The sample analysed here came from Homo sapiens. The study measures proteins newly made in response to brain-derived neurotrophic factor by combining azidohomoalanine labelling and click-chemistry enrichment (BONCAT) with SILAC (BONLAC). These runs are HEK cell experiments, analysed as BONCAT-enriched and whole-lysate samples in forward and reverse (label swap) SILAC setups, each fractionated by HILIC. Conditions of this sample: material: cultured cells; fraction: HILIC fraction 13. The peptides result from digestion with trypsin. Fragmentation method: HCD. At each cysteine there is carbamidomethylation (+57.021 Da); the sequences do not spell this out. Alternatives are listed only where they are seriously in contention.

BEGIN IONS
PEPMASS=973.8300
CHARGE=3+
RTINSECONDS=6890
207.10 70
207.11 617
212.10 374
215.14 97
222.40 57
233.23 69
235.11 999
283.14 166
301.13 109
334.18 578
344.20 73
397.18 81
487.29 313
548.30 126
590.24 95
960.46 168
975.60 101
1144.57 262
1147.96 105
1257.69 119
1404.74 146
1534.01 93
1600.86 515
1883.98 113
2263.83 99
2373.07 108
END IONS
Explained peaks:
207.11: a2
212.10: int. NP
215.14: int. IT
235.11: b2
283.14: int. PNA
301.13: int. WN
334.18: b3
344.20: int. PVF
397.18: int. NPNA
487.29: y4
548.30: b5
960.46: y8
1144.57: y10
1257.69: y11
1404.74: y12
1600.86: y14
Leading candidate: AYVITGMWNPNAPVFLALNEETPKDK selected as M+1
Est. probability: 70%
Alternative assignments: AYVITGMWNPN[+0.9840]APVFLALNEETPKDK [15%]; AYVITGMWN[+0.9840]PNAPVFLALNEETPKDK [5%]
Source protein: Rab GTPase-activating protein 1-like (RABGAP1L, Q5R372)
Protein positions: 362-387
Organism: Homo sapiens
Neutral mass: 2918.468 Da (M+1 peak)